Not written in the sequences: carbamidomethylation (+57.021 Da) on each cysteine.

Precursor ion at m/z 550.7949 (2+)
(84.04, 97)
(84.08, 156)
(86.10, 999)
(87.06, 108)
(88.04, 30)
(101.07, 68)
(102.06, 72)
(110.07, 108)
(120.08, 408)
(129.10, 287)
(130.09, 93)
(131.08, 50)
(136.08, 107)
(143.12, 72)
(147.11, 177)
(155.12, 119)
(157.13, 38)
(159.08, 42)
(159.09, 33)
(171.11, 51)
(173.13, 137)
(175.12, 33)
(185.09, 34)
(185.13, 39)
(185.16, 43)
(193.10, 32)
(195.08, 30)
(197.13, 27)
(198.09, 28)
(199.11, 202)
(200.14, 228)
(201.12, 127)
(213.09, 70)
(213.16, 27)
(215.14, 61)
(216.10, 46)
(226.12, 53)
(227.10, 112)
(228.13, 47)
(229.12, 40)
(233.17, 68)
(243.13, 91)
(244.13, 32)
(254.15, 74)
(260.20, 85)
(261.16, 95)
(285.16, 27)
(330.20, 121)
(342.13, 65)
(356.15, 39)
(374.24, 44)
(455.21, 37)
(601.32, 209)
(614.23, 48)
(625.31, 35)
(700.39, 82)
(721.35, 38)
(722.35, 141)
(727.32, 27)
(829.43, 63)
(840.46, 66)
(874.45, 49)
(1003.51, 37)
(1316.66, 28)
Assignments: [(84.04, "Imm-E-H2O"), (84.08, "Imm-K-NH3"), (86.10, "Imm-L/I"), (88.04, "Imm-D"), (102.06, "Imm-E"), (129.10, "y1-H2O"), (130.09, "y1-NH3"), (131.08, "a2"), (147.11, "y1"), (159.08, "b2"), (254.15, "b3-H2O"), (260.20, "y2"), (342.13, "int PED"), (455.21, "int EVPE"), (601.32, "y5"), (700.39, "y6"), (829.43, "y7")]
Best hit: ASLEVPEDIK
Est. probability: 0.99
Modified residues: none | Chemical formula: C48H81N11O18 | Theoretical neutral mass: 1099.5761 Da | Mass error: -0.8 ppm | Intensity explained: 43% | Protein's organism: Mus musculus | Termini: one end was not made by the enzyme | Order not shown by the fragments: A1-S2, P6-D8

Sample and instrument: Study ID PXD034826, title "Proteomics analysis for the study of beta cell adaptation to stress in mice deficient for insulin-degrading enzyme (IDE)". organism=Mus musculus. Experimental condition: strain: NOD; material: pancreatic islets. Digestion of the proteins employed trypsin. Analysis was carried out on timsTOF. Peaks come from MaxQuant's processed lists, in which most multiply charged fragments are given as 1+.